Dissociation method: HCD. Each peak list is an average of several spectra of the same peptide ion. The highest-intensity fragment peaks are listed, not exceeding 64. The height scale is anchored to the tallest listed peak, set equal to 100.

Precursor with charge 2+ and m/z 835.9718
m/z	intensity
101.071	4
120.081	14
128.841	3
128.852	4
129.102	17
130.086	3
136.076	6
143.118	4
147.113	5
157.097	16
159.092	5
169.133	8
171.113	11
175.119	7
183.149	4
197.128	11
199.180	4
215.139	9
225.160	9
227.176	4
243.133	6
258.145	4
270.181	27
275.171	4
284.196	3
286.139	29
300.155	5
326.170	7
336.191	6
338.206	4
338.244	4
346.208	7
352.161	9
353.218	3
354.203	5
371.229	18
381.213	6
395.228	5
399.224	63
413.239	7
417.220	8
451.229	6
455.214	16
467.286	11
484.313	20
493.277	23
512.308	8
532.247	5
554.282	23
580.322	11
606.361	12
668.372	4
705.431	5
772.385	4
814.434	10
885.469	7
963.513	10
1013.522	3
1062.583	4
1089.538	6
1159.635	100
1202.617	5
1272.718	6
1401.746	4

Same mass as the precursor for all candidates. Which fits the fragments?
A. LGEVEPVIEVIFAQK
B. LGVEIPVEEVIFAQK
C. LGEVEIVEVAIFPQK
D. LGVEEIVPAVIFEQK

B, which is LGVEIPVEEVIFAQK.

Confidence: secure, 99%
Peak annotations: 147.113 -> y1, 275.171 -> y2, 346.208 -> y3, 493.277 -> y4, 606.361 -> y5, 705.431 -> y6, 963.513 -> y8, 1062.583 -> y9, 1159.635 -> y10, 580.322 -> y10^2, 1272.718 -> y11, 171.113 -> b2, 270.181 -> b3, 399.224 -> b4, 512.308 -> b5, 129.102 -> y1-18, 130.086 -> y1-17, 258.145 -> y2-17, 381.213 -> b4-18, 143.118 -> a2, 371.229 -> a4, 484.313 -> a5, 157.097 -> internal GV, 169.133 -> internal PV-28, 197.128 -> internal PV, 215.139 -> internal EI-28, 243.133 -> internal EI, 286.139 -> internal GVE, 326.170 -> internal PVE, 455.214 -> internal PVEE, 554.282 -> internal PVEEV, 101.071 -> immonium Q, 120.081 -> immonium F